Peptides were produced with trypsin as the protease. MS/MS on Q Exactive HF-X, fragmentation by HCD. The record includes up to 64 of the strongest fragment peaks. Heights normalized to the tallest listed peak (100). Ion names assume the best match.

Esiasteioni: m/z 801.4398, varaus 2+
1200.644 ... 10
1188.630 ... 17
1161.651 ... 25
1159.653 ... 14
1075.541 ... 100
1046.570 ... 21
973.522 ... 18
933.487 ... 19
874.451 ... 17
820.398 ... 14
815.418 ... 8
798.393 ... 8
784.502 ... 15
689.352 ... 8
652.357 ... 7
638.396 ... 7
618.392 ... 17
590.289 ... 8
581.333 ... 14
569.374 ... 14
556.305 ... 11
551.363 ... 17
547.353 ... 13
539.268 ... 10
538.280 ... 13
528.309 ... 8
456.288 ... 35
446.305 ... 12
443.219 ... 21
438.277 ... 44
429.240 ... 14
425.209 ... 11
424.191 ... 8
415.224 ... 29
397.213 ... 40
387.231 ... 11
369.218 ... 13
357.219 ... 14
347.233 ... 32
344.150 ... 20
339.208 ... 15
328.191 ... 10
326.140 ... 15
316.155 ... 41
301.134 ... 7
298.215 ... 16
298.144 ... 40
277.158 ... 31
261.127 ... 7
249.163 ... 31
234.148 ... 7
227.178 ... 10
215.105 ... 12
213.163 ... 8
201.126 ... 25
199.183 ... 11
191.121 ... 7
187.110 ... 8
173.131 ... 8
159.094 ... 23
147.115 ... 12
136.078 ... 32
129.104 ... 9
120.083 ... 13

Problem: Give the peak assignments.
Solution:
147.115,y1 +K
590.289,y5
689.352,y6 +V
820.398,y7 +M
933.487,y8 +L
1046.570,y9 +I
1159.653,y10 +I
344.150,b3 +EVD
443.219,b4 +V
556.305,b5 +I
129.104,y1-H2O
326.140,b3-H2O
425.209,b4-H2O
201.126,a2
316.155,a3
415.224,a4
528.309,a5
328.191,DVI internal

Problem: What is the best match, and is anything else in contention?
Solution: EVDVIILMVNAEEK
Probability: 0.99